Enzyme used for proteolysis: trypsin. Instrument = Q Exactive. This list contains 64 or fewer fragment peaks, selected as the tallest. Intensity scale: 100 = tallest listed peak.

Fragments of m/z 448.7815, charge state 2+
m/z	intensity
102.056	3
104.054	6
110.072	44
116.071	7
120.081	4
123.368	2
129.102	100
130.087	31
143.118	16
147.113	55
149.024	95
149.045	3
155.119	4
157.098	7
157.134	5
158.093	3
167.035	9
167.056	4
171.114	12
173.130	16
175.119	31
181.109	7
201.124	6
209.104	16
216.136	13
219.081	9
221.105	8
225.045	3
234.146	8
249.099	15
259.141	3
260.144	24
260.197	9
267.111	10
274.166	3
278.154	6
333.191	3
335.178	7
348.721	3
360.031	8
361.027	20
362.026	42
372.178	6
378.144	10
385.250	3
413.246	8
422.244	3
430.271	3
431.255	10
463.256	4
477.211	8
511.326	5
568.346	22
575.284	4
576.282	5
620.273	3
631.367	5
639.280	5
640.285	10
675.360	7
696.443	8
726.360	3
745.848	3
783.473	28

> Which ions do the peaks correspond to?
147.113 = y(1) +K | 260.197 = y(2) +L | 511.326 = y(5) +PGP | 568.346 = y(6) +G | 696.443 = y(7) +K | 348.721 = y(7)++ | 783.473 = y(8) +S | 201.124 = b(2) +IS | 129.102 = y(1)-H2O | 130.087 = y(1)-NH3 | 173.130 = a(2)

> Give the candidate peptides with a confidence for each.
{"ISKGPGPLK": 0.99}

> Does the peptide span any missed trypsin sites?
The missed-cleavage count is 1, with no cut after K3.

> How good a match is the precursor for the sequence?
The computed m/z is 448.7818; the error is therefore -0.7 ppm.

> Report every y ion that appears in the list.
y1, y2, y5, y6, y7 and y8.

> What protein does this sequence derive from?
Lactate utilization protein B (lutB, O07021), residues 438 to 446.